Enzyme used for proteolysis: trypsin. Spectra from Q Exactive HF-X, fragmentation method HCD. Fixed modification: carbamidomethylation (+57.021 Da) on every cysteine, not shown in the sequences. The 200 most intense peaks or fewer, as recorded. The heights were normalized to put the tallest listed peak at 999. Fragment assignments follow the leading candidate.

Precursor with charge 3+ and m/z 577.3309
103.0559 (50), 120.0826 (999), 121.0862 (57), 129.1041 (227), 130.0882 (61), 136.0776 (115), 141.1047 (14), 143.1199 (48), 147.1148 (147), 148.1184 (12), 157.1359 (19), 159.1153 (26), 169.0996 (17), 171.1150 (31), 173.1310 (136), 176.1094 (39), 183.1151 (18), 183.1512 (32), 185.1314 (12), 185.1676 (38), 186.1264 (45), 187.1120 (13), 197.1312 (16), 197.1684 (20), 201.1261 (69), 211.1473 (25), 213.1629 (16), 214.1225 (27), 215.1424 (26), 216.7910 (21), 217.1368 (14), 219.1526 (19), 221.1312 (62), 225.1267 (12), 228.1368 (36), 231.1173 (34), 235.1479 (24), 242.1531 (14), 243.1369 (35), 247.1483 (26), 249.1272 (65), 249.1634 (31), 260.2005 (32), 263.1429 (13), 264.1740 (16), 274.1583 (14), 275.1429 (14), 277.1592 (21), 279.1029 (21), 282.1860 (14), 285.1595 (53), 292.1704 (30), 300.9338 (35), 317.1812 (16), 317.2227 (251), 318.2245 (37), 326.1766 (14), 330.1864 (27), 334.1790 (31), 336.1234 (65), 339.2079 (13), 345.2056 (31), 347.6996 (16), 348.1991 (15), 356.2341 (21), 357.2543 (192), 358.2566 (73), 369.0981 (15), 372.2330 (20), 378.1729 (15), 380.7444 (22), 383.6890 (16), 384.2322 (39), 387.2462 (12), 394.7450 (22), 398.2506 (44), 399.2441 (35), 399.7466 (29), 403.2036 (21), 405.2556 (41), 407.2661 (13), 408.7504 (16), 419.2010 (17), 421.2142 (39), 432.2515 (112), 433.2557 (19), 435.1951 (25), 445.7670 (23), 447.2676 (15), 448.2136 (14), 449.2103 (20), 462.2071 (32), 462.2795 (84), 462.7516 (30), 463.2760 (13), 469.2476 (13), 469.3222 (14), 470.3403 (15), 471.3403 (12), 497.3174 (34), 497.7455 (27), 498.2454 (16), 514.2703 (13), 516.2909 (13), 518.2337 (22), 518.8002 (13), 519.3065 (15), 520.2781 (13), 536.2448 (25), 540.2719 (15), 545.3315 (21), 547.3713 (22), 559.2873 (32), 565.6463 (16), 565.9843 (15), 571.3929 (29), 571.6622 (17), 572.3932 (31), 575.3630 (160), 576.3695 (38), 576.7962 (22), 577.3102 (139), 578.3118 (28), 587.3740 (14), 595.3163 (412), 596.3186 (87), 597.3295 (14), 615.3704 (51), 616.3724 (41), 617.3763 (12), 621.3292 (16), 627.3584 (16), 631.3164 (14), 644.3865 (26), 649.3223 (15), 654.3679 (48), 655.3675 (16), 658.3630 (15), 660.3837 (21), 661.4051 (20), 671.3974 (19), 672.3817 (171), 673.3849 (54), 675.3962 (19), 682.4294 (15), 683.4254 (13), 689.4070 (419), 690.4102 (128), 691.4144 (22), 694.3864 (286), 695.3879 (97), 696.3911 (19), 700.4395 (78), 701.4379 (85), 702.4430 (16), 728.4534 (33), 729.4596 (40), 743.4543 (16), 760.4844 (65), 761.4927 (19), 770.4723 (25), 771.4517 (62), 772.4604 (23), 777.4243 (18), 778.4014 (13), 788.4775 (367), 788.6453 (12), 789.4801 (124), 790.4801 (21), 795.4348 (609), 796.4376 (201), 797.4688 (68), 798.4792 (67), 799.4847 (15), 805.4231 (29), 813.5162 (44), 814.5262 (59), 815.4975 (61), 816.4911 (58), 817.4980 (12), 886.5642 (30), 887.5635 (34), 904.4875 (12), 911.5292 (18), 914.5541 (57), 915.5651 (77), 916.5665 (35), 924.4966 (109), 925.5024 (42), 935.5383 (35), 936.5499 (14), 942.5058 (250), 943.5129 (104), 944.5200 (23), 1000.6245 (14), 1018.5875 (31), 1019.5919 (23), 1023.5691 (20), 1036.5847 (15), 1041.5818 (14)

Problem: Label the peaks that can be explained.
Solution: 147.11 [y1], 260.20 [y2], 317.22 [y3], 159.12 [y3(2+)], 432.25 [y4], 595.32 [y5], 694.39 [y6], 347.70 [y6(2+)], 795.43 [y7], 942.51 [y8], 1041.58 [y9], 292.17 [b2], 405.26 [b3], 462.28 [b4], 575.36 [b5], 689.41 [b6], 345.21 [b6(2+)], 788.48 [b7], 394.75 [b7(2+)], 518.80 [b9(2+)], 129.10 [y1-H2O], 130.09 [y1-NH3], 777.42 [y7-H2O], 778.40 [y7-NH3], 924.50 [y8-H2O], 462.75 [y8-H2O(2+)], 1023.57 [y9-H2O], 654.37 [y12-H2O(2+)], 274.16 [b2-H2O], 275.14 [b2-NH3], 387.25 [b3-H2O], 671.40 [b6-H2O], 672.38 [b6-NH3], 770.47 [b7-H2O], 771.45 [b7-NH3], 1018.59 [b9-H2O], 264.17 [a2], 547.37 [a5], 760.48 [a7], 143.12 [int LG-CO], 171.12 [int LG], 173.13 [int TV-CO], 183.12 [int TV-H2O], 186.13 [int NV-CO], 201.13 [int TV], 214.12 [int NV], 219.15 [int VF-CO], 221.13 [int FT-CO], 228.14 [int LN], 231.12 [int FT-H2O], 235.15 [int VY-CO], 247.15 [int VF], 249.13 [int FT], 249.16 [int YL-CO], 263.14 [int VY], 277.16 [int YL], 279.10 [int YD], 285.16 [int GLN], 330.19 [int VFT-H2O], 334.18 [int YLG], 336.12 [int YDG], 348.20 [int VFT], 378.17 [int VYD], 384.23 [int GLNV], 435.20 [int VYDG], 447.27 [int YLGL], 449.21 [int YDGI], 120.08 [Imm-F], 136.08 [Imm-Y], 121.09 [Imm-F iso1], 148.12 [y1 iso1], 318.22 [y3 iso1], 433.26 [y4 iso1], 519.31 [b9(2+) iso1], 576.37 [b5 iso1], 596.32 [y5 iso1], 673.38 [b6-NH3 iso1], 690.41 [b6 iso1], 691.41 [b6 iso2], 695.39 [y6 iso1], 696.39 [y6 iso2], 761.49 [a7 iso1], 772.46 [b7-NH3 iso1], 789.48 [b7 iso1], 790.48 [b7 iso2], 796.44 [y7 iso1], 925.50 [y8-H2O iso1], 943.51 [y8 iso1], 944.52 [y8 iso2], 1019.59 [b9-H2O iso1]

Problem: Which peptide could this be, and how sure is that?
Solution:
#1 KYLGLNVFTVYDGIK - 0.99

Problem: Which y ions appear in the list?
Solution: y1, y2, y3, y4, y5, y6, y7, y8 and y9.

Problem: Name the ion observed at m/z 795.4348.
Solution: m/z 795.4348 is due to y7, that is, the last 7 residues (TVYDGIK), charge 1+.

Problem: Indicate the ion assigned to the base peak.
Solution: What appears at m/z 120.0826 is Imm-F, namely the immonium ion of phenylalanine.